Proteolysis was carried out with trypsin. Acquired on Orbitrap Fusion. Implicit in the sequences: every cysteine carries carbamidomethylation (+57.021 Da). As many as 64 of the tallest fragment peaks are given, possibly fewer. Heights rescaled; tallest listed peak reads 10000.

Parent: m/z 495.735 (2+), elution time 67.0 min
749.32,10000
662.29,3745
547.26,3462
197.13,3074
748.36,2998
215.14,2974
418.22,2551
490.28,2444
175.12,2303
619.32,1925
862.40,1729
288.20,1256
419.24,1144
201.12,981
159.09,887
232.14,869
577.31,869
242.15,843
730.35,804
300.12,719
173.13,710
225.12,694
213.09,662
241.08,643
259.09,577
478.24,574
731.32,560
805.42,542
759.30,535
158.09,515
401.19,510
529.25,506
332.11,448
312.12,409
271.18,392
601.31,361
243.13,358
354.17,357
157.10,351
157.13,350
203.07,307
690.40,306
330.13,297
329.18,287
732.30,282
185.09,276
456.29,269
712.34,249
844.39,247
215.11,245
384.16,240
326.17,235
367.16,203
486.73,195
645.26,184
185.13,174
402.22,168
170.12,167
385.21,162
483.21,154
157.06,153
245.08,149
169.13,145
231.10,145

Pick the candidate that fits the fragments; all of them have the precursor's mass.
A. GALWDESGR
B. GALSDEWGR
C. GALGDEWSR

B, GALSDEWGR. b and y ions matched to peaks: 5 for A, 9 for B and 4 for C.

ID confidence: 99%
Peaks accounted for: 175.12: y1; 232.14: y2; 418.22: y3; 547.26: y4; 662.29: y5; 749.32: y6; 862.40: y7; 242.15: b3; 329.18: b4; 158.09: y1-NH3; 215.11: y2-NH3; 401.19: y3-NH3; 529.25: y4-H2O; 645.26: y5-NH3; 731.32: y6-H2O; 732.30: y6-NH3; 844.39: y7-H2O; 486.73: precursor-H2O(2+); 157.13: int(AL-CO); 173.13: int(LS-CO); 185.13: int(AL); 201.12: int(LS); 203.07: int(SD); 245.08: int(DE); 332.11: int(SDE); 159.09: immonium W